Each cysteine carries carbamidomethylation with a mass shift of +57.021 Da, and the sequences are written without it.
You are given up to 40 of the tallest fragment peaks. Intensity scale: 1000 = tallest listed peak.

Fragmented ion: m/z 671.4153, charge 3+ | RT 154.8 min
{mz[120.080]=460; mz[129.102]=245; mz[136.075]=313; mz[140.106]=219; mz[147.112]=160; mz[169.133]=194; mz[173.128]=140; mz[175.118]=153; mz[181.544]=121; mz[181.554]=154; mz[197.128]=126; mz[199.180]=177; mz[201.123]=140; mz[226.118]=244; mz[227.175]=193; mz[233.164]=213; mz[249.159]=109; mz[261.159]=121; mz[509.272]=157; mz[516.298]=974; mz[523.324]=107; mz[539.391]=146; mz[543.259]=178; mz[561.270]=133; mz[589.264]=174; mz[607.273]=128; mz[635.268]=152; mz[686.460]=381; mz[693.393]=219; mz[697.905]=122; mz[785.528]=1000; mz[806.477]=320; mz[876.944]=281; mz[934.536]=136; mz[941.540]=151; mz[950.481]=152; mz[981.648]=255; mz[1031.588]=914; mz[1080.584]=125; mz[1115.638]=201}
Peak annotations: y1 = 147.112, y4 = 509.272, y5 = 693.393, y6 = 806.477, y7 = 934.536, y8 = 1031.588, y8++ = 516.298, b5 = 539.391, b6 = 686.460, b7 = 785.528, b9 = 981.648, y1-H2O = 129.102, int(VP-CO) = 169.133, int(VP) = 197.128, int(II-CO) = 199.180, int(PQ) = 226.118, int(II) = 227.175, int(IF-CO) = 233.164, int(IF) = 261.159, int(PQLK(prop)) = 523.324, imm F = 120.080
Peptide: KAIIIFVPVPQLK(prop)SFQK
Match confidence: 90%
Mods: propionylation on K13 | Formula: C99H162N22O22 | Precursor mass error: +0.3 ppm | Organism: Homo sapiens | Measured neutral mass: 2011.224 Da | Residues whose order the peaks leave open: K1-I5, P8-V9, S14-Q16

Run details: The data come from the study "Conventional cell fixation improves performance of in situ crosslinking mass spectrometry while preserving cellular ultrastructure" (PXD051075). The study covers Escherichia coli and Homo sapiens. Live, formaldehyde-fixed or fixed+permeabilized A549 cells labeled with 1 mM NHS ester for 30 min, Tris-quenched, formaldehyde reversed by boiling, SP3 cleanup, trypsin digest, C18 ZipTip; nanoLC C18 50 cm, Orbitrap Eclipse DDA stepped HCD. The sample: strain: A549; material: cells; treatment: 4% formaldehyde fixation; dose: 1 mM labeling reagent; time: 30 min labeling; medium: Ham's F-12K with 10% FBS. Proteins were digested with trypsin. Fragment spectra were generated by HCD and measured on Orbitrap Eclipse.